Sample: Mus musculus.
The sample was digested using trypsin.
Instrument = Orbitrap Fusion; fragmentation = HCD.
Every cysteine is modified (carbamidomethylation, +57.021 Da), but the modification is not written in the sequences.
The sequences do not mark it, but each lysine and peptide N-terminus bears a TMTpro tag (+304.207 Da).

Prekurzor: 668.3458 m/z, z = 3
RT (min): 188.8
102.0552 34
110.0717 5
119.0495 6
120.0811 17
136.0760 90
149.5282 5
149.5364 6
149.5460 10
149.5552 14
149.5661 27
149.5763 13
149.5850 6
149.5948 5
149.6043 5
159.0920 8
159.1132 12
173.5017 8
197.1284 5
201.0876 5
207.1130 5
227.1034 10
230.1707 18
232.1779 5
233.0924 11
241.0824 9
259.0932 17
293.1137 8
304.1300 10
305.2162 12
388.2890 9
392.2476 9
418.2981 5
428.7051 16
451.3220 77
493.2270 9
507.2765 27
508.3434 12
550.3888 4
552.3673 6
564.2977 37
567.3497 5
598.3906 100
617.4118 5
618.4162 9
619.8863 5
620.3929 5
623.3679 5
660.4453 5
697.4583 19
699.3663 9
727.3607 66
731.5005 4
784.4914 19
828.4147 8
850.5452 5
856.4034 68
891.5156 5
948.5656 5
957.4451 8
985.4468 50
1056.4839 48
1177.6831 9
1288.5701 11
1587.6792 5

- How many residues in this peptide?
  12 residues long.

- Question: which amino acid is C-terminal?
  It is lysine (K).

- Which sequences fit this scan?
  {"SN(deam)GYEEAYSVFK": 0.99}

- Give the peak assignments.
  imm E	102.0552
imm F	120.0811
imm Y	136.0760
EA internal	201.0876
EE-H2O internal	241.0824
EE internal	259.0932
YE internal	293.1137
cleaved tag	305.2162
b(1)	392.2476
y(1)	451.3220
b(2)	507.2765
b(3)	564.2977
y(2)	598.3906
y(3)	697.4583
a(4)	699.3663
b(4)	727.3607
y(4)	784.4914
b(5)	856.4034
a(6)	957.4451
b(6)	985.4468
b(7)	1056.4839
b(9)-H2O	1288.5701

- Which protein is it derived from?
  Platelet-activating factor acetylhydrolase IB subunit beta (Pafah1b1, P63005), residues 21 to 32.

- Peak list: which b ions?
  b1, b2, b3, b4, b5, b6 and b7.